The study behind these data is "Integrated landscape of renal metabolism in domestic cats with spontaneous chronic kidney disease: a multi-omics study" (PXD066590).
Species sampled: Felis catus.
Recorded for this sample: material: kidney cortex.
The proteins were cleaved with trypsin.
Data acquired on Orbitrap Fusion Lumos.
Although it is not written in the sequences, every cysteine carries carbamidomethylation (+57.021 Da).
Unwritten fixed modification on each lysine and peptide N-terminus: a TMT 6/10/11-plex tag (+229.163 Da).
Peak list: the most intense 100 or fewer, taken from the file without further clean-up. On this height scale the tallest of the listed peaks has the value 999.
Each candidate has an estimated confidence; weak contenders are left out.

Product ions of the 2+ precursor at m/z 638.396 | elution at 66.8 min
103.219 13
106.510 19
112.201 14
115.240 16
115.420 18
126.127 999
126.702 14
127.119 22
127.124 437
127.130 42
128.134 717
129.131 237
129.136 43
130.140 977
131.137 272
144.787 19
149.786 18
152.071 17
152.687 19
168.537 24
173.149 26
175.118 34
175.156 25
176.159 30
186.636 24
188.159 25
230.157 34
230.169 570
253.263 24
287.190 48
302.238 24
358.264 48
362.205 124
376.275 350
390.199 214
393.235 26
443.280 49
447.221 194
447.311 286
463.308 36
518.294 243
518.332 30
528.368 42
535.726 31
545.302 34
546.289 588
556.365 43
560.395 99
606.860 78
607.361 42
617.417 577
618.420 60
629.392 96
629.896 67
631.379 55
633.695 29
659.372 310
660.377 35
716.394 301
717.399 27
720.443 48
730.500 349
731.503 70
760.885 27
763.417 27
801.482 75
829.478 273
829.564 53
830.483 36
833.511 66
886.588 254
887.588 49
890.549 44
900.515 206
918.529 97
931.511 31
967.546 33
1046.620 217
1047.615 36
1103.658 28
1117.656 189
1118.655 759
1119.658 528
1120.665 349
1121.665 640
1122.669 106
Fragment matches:
126.127  reporter ion
130.140  reporter ion
128.134  reporter ion
546.289  b3
617.417  y4
230.169  intact tag
127.124  reporter ion
376.275  y1
730.500  y5
659.372  b4
716.394  b5
447.311  y2
829.478  b6
131.137  reporter ion
886.588  y7
518.294  a3
129.131  reporter ion
390.199  b1
900.515  b7
447.221  b2
362.205  a1
560.395  y3
629.392  p-18^2
801.482  a6
731.503  y5+i
629.896  p-18^2+i
618.420  y4+i
631.379  a4
829.564  y6
887.588  y7+i
358.264  y1-18
129.136  reporter ion
127.130  reporter ion
830.483  b6+i
660.377  b4+i
717.399  b5+i
127.119  reporter ion
Likeliest peptide: CGVIGIAK
Match confidence: very high, 99%
Alternative assignments: n/a
Mods: only the fixed ones; Explained intensity: 69%; Backbone bonds with an ion: 7 of 7; Cleavage: one end was not made by the enzyme; Residues whose order the peaks leave open: none